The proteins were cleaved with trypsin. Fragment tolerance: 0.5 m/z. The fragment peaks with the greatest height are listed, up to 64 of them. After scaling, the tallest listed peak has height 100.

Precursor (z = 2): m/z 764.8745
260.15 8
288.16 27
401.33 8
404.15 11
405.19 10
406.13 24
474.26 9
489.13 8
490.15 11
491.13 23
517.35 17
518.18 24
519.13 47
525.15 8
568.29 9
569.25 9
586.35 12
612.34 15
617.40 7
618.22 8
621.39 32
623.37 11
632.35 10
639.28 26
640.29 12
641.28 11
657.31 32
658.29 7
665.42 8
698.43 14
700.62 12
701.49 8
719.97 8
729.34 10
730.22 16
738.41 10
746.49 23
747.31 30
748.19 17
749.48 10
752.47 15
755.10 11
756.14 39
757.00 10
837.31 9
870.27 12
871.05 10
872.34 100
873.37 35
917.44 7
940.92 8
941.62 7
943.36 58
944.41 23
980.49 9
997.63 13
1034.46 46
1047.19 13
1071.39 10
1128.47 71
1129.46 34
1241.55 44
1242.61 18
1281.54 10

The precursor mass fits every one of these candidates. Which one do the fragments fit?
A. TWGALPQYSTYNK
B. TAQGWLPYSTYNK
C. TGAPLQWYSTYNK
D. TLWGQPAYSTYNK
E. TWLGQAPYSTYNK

It is E, TWLGQAPYSTYNK.

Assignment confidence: high, 99%
Marked peaks:
ion	m/z
a2	260.15
b2	288.16
b3	401.33
y3-H2O	406.13
y4	525.15
b5-H2O	568.29
b5-NH3	569.25
b5	586.35
y5	612.34
y11++	621.39
b6-H2O	639.28
b6	657.31
b6 iso1	658.29
precursor-H2O++	756.14
y7	872.34
y7 iso1	873.37
b8	917.44
y8	943.36
y8 iso1	944.41
y9	1071.39
y10	1128.47
y10 iso1	1129.46
y11	1241.55
y11 iso1	1242.61